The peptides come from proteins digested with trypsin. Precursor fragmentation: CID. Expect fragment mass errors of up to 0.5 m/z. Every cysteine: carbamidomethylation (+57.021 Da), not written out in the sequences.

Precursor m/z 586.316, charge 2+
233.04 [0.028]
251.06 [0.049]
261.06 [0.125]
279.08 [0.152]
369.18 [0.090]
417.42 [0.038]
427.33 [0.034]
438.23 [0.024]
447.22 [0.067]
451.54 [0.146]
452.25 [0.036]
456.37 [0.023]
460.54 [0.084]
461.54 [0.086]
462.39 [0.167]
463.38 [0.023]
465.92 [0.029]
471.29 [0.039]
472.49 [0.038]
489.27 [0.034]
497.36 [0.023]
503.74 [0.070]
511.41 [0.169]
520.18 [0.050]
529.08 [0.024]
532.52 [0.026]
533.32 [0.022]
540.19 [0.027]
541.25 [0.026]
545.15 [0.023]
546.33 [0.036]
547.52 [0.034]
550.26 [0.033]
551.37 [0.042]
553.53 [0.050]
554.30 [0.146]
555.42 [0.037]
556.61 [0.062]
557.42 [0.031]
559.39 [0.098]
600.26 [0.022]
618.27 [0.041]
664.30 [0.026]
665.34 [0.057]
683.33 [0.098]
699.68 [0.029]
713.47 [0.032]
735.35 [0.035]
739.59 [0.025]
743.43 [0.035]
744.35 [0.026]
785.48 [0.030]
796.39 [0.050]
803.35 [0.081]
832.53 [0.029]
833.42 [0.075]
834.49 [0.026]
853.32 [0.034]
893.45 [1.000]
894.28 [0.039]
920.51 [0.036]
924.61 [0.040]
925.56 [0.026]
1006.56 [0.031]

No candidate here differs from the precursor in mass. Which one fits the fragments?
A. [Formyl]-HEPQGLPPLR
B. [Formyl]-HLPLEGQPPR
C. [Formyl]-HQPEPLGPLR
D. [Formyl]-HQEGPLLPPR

Candidate B: [Formyl]-HLPLEGQPPR.

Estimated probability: 0.85
Peaks accounted for: 369.18 [y3] | 497.36 [y4] | 554.30 [y5] | 683.33 [y6] | 796.39 [y7] | 893.45 [y8] | 1006.56 [y9] | 279.08 [b2] | 489.27 [b4] | 618.27 [b5] | 803.35 [b7] | 665.34 [y6-H2O] | 261.06 [b2-H2O] | 471.29 [b4-H2O] | 600.26 [b5-H2O] | 251.06 [a2] | 555.42 [y5 isotope] | 894.28 [y8 isotope]